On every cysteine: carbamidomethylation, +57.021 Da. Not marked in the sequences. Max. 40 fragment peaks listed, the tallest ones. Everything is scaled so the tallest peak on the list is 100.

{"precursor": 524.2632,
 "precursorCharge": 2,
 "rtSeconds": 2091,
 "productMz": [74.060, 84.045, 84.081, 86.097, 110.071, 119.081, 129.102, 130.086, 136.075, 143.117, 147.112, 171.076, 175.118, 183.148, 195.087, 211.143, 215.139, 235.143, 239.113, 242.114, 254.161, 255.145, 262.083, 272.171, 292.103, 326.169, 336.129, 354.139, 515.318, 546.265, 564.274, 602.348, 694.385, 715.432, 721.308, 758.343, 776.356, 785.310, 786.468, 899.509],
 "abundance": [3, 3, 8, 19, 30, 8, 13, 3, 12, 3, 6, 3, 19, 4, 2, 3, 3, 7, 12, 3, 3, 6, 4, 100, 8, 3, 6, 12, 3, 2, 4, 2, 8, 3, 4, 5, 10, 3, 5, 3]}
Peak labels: 175.118 is y1 +R, 272.171 is y2 +P, 694.385 is y6, 239.113 is b2 +HT, 354.139 is b3 +D, 564.274 is b5 +PI, 776.356 is b7 +PD, 254.161 is y2-H2O, 255.145 is y2-NH3, 336.129 is b3-H2O, 546.265 is b5-H2O, 758.343 is b7-H2O, 183.148 is int. PI-CO, 211.143 is int. PI, 326.169 is int. DPI, 74.060 is Imm-T, 86.097 is Imm-L/I, 110.071 is Imm-H
Leading candidate: HTDPIPDPR, probability 0.99
Modified residues: none
Elemental formula: C45H70N14O15
Calculated mass: 1046.5145 Da
Mass error: -2.5 ppm
Matched intensity: 69%
Bond coverage: 5 of 8
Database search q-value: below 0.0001
Source protein: Calcium-transporting ATPase (MEDL_15217, A0A8S3R0W7)
Residues: 98-106
Protein's organism: Mytilus edulis

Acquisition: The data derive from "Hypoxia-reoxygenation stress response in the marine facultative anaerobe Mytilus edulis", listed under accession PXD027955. In terms of species, the sample is from Mytilus edulis. Sample details: material: digestive gland mitochondria; extract: phosphoprotein enrichment; treatment: normoxic control. The proteins were cleaved with trypsin. The instrument used was Q Exactive.